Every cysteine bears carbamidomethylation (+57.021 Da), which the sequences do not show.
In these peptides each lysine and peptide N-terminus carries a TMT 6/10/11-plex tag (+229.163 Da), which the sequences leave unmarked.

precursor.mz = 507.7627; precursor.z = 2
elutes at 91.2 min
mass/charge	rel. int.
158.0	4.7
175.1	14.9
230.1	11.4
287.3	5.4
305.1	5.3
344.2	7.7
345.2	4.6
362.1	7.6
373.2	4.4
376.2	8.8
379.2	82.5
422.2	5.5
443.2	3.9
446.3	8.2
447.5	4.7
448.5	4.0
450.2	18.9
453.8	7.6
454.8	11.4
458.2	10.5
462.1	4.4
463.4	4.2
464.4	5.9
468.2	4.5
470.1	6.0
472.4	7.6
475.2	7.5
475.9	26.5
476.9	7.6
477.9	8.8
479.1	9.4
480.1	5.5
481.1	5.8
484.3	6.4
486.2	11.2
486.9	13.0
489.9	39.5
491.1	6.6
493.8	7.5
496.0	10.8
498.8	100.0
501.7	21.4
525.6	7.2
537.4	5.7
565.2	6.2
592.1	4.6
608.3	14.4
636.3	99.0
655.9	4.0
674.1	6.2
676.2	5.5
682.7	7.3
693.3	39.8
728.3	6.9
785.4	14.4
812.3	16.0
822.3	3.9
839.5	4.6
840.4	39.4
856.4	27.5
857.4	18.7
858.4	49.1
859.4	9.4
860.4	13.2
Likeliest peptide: GYGEGFR
Match confidence: highly likely, 95%
Lower-ranked matches: none close
PTMs: only the fixed ones; Molecular formula: C43[13C]4H68N11[15N]O13; Monoisotopic mass: 1013.5133 Da; Share of listed intensity explained: 49%; Cleavages seen: 5 of 6; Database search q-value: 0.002; Cleavage: one end was not made by the enzyme; Order not shown by the fragments: G3-E4
Interpreted peaks: 158.0 (y1-NH3), 175.1 (y1), 287.3 (b1), 305.1 (y2-NH3), 362.1 (y3-NH3), 379.2 (y3), 422.2 (a2), 450.2 (b2), 479.1 (a3), 498.8 (precursor-H2O^2), 565.2 (y5), 608.3 (a4), 636.3 (b4), 693.3 (b5), 728.3 (y6), 822.3 (b6-H2O), 840.4 (b6)

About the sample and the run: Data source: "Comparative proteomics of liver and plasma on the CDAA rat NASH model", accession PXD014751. The material is from Rattus norvegicus. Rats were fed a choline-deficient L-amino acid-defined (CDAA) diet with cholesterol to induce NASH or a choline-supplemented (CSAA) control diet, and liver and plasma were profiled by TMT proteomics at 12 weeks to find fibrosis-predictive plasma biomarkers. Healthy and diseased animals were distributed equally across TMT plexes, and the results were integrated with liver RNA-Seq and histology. Conditions of this sample: strain: Han Wistar (RjHan:WI); time: 12 weeks on diet; diet: CDAA and CSAA animals mixed in one TMT plex. Digested with trypsin. MS instrument: Orbitrap Fusion Lumos | fragmentation: CID. Low-resolution MS/MS; allow 0.5 m/z on fragment masses.